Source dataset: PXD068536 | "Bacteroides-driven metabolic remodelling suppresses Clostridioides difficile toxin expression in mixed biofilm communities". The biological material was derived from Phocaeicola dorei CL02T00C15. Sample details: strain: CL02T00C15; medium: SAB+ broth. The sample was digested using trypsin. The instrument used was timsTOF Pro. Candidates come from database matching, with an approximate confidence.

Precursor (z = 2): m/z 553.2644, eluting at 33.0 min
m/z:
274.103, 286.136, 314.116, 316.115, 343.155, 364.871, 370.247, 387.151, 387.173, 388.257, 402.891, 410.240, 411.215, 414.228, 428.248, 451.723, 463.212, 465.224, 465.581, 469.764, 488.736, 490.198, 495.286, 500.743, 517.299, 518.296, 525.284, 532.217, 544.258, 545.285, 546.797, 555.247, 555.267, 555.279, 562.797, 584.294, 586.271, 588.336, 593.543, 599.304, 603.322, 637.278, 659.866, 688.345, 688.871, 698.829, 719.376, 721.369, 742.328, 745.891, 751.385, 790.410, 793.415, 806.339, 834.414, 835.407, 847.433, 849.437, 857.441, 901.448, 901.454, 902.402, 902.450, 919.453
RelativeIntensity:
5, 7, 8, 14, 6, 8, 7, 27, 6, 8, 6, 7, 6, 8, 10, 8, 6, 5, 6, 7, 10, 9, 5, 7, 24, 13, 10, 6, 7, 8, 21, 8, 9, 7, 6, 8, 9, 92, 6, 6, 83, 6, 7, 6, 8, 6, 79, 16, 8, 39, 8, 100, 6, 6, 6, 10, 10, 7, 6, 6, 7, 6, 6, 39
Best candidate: DAEAMAEQLK (prob. 99%)
Calculated mass: 1104.5121 Da; Error: +1.9 ppm; Cleavages seen: 6 of 9; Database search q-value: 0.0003; Protein's organism: Phocaeicola dorei; Precursor neutral mass: 1104.514 Da; Order not fixed by the main ion series: D1-A2, Q8-K10
Fragment ions: 388.257 [y3], 517.299 [y4], 588.336 [y5], 719.376 [y6], 790.410 [y7], 919.453 [y8], 316.115 [b3], 387.151 [b4], 370.247 [y3-H2O], 901.448 [y8-H2O], 451.723 [y8-NH3 2+], 544.258 [precursor-H2O 2+], 902.450 [y8-H2O 13C]